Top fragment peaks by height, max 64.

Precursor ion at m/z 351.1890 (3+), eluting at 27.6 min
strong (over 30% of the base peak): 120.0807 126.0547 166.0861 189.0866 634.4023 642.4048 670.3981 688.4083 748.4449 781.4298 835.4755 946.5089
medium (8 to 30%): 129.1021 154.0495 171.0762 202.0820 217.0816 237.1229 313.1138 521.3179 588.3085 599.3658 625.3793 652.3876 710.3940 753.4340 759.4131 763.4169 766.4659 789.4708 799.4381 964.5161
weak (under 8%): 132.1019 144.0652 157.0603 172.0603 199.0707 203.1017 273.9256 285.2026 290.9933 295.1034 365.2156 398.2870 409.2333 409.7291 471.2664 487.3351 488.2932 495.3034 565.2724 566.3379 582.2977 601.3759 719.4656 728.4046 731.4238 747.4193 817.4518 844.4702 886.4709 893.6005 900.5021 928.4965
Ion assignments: 166.0861 (y1 +F), 237.1229 (y2 +A), 365.2156 (y3 +K), 521.3179 (y4 +R), 634.4023 (y5 +L), 748.4449 (y6 +N), 835.4755 (y7 +S), 964.5161 (y8 +E), 217.0816 (b2 +SE), 886.4709 (b8), 731.4238 (y6-NH3), 409.2333 (y7-H2O++), 409.7291 (y7-NH3++), 946.5089 (y8-H2O), 199.0707 (b2-H2O), 189.0866 (a2), 202.0820 (internal-SN), 285.2026 (internal-RK), 398.2870 (internal-LRK), 471.2664 (internal-SNLR), 120.0807 (imm(F))
Possible peptides:
* SESNLRKAF	confident
Explained intensity: 48%
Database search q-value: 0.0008
Taxon: Homo sapiens
Observed mass: 1050.545 Da
Order not shown by the fragments: none

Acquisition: Biological source: Homo sapiens. Cells lysed, HLA-I complexes immunoprecipitated with W6/32, peptides acid-eluted, RP-HPLC fractionated (odd/even pools without beta2-microglobulin), label-free LC-MS/MS on Orbitrap Fusion Lumos with de novo sequencing. Digestion protocol: none (no protease). The mass spectrometer was Orbitrap Fusion Lumos.